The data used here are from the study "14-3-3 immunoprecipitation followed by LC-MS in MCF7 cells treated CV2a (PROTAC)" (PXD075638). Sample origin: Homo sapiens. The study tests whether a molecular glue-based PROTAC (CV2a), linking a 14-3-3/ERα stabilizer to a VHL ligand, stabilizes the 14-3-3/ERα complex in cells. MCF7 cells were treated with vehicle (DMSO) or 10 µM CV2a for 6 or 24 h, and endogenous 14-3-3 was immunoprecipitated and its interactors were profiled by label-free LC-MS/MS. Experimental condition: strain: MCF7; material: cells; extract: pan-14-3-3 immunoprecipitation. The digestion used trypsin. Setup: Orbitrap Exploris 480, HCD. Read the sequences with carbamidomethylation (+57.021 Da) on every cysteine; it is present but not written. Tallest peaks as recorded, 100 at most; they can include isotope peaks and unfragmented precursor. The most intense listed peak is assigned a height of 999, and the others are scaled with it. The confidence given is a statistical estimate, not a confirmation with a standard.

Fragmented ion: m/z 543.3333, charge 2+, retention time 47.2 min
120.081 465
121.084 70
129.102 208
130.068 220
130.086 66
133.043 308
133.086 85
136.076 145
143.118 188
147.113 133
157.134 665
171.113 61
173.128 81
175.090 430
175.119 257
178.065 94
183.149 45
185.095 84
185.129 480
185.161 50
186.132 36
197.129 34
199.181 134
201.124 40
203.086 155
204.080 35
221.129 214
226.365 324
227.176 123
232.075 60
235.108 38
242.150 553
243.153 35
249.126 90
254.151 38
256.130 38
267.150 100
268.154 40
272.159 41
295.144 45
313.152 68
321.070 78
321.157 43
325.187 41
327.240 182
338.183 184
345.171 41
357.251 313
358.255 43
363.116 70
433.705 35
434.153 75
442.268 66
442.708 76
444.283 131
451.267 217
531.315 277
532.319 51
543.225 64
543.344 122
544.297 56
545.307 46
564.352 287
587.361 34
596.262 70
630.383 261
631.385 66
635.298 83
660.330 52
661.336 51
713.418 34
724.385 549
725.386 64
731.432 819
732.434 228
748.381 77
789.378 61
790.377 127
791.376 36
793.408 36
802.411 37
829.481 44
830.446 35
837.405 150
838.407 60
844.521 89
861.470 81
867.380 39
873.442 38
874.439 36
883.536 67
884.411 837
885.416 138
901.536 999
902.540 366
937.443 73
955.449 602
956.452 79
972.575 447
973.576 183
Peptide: LAGLTVSSPLK (confidence 0.99)
Mods: none
Molecular formula: C49H88N12O15
Calculated mass: 1084.6492 Da
Mass error: +2.6 ppm
Share of listed intensity explained: 42%
Bond coverage: 9 of 10
From protein: Protein phosphatase Slingshot homolog 1 (SSH1, Q8WYL5)
Taxon: Homo sapiens
Precursor neutral mass: 1084.652 Da
Order taken from the database: P9-L10
Ions assigned:
901.536 → y9
731.432 → y7
157.134 → a2
242.150 → b3
185.129 → b2
972.575 → y10
902.540 → y9 13C
357.251 → y3
531.315 → y5
630.383 → y6
732.434 → y7 13C
129.102 → y1-H2O
973.576 → y10 13C
147.113 → y1
444.283 → y4
844.521 → y8
130.086 → y1-NH3
442.268 → y9-H2O^2+
631.385 → y6 13C
532.319 → y5 13C
358.255 → y3 13C
272.159 → int GLT
254.151 → int GLT-H2O
186.132 → b2 13C
243.153 → b3 13C
713.418 → y7-H2O